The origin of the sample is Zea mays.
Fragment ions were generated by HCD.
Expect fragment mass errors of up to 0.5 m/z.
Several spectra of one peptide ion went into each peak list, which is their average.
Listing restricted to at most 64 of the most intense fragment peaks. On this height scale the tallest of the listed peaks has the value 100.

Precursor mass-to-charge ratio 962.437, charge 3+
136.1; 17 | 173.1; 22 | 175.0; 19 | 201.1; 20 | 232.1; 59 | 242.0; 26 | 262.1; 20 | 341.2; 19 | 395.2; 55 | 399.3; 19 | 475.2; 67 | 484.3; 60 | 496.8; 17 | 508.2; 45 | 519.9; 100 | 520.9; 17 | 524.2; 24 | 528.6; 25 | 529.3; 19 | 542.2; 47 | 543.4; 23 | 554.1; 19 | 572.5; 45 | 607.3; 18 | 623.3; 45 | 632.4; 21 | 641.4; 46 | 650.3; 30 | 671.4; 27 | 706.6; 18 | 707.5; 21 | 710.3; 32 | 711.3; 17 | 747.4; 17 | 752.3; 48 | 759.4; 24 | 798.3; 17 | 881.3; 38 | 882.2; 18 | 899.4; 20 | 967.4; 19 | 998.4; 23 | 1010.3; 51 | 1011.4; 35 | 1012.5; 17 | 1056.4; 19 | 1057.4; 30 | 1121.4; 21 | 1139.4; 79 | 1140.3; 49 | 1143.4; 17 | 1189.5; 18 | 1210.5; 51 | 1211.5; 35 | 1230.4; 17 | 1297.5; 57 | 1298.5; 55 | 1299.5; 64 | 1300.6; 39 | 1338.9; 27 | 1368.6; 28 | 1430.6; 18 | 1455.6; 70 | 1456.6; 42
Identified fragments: 175.0 is y1 +R | 232.1 is y2 +G | 395.2 is y3 +Y | 508.2 is y4 +L | 623.3 is y5 +D | 752.3 is y6 +E | 881.3 is y7 +E | 1010.3 is y8 +E | 1139.4 is y9 +E | 1210.5 is y10 +A | 1297.5 is y11 +S | 1368.6 is y12 +A | 1455.6 is y13 +S | 542.2 is b5 | 710.3 is b7 +PA | 399.3 is b8^2+ +S | 1056.4 is b11 +STA | 1143.4 is b12 +S | 1230.4 is b13 +S | 1430.6 is b15 +SI | 759.4 is b16^2+ +S | 1189.5 is b24^2+ | 1121.4 is y9-H2O | 524.2 is b5-H2O | 967.4 is b10-H2O | 1299.5 is b14-H2O | 650.3 is b14-H2O^2+ | 136.1 is immonium Y | 711.3 is b7 isotope | 882.2 is y7 isotope | 1011.4 is y8 isotope | 1140.3 is y9 isotope | 1211.5 is y10 isotope | 1298.5 is y11 isotope | 1300.6 is b14-H2O isotope | 1456.6 is y13 isotope
Candidate: PPPSYPASSTASSSISASAEEEEDLYGR
Estimated confidence: 0.99
Modified residues: none
Intensity explained: 62%
Bond coverage: 19 of 27
Order not shown by the fragments: P1-Y5, P6-A7, S9-A11, S14-I15